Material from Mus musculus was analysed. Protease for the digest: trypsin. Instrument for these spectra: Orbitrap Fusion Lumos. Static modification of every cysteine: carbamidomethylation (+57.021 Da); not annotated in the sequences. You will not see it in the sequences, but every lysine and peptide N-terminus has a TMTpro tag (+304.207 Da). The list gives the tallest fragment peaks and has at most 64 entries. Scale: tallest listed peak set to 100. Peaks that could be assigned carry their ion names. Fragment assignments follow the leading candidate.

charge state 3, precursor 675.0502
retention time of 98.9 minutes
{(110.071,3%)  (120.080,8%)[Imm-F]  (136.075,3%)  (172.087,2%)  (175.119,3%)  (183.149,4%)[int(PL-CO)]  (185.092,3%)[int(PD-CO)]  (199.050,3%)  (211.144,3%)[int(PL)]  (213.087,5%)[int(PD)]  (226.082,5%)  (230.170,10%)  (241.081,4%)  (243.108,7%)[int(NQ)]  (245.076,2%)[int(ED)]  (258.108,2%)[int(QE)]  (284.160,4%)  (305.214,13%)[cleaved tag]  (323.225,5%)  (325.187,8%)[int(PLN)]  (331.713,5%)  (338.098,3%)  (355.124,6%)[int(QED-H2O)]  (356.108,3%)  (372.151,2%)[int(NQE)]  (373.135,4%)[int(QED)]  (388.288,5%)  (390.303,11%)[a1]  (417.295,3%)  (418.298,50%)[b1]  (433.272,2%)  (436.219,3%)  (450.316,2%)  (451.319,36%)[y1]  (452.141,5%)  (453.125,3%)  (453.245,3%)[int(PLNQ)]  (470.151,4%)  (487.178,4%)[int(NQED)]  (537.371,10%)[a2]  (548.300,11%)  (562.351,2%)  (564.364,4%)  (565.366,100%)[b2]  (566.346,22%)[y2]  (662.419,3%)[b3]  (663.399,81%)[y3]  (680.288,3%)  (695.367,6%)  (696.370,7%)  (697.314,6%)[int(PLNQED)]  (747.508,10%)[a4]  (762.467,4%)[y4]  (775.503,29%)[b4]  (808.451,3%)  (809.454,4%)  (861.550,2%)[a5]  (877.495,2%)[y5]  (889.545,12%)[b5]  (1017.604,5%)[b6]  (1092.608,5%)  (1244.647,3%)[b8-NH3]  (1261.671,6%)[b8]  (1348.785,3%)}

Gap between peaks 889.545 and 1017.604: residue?
Measured gap 128.059 versus residue mass 128.059: a match to glutamine (Q).

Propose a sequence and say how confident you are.
LFPLNQEDVPDK
Confidence: 0.99
Could also be: -

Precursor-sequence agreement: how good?
From the calculated m/z, 675.0500, an error of +0.2 ppm follows.

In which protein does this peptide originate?
Translation initiation factor eIF2B subunit alpha (Eif2b1, Q99LC8), residues 238 to 249.

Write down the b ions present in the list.
b1, b2, b3, b4, b5, b6 and b8.

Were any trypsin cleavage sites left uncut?
The peptide contains none.